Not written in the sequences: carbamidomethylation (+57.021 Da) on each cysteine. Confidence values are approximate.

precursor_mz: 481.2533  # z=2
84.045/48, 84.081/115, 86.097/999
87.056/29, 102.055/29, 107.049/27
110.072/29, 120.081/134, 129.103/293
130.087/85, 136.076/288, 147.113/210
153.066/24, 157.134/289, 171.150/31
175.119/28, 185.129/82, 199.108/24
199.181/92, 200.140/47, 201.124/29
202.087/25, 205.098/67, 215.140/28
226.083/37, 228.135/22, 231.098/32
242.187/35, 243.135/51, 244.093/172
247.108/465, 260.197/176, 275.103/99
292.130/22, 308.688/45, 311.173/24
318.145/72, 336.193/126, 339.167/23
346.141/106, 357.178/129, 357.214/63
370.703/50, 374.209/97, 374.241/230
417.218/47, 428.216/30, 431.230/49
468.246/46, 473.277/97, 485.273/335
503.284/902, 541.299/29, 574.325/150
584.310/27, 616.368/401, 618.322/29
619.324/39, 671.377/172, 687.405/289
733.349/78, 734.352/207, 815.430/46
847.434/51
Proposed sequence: [-18.0106]-EYAIENLK
P(correct): 99%
Mods: cyclisation to pyroglutamate on the N-terminus
Monoisotopic mass: 960.4916 Da
Backbone bonds with an ion: 6 of 7
Measured neutral mass: 960.492 Da
Residues the ladder does not order: E1-Y2
Explained peaks:
84.045: a1
84.081: Imm-K-NH3
86.097: Imm-L/I
87.056: Imm-N
102.055: Imm-E
129.103: y1-H2O
130.087: y1-NH3
136.076: Imm-Y
147.113: y1
157.134: internal AI-CO
185.129: internal AI
200.140: internal NL-CO
215.140: internal IE-CO
226.083: internal EN-H2O
228.135: internal NL
242.187: y2-H2O
243.135: internal IE
244.093: internal EN
247.108: a2
260.197: y2
275.103: b2
308.688: y5^2+
318.145: a3
339.167: internal IEN-H2O
346.141: b3
357.178: internal IEN
357.214: y3-NH3
374.241: y3
428.216: internal AIEN
485.273: y4-H2O
503.284: y4
616.368: y5
687.405: y6

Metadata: Biological source: Borreliella burgdorferi. Experimental condition: run type: fraction series; strain: B31-5A4; extract: total proteome, high pH reversed-phase fractionation; fraction: fraction 9.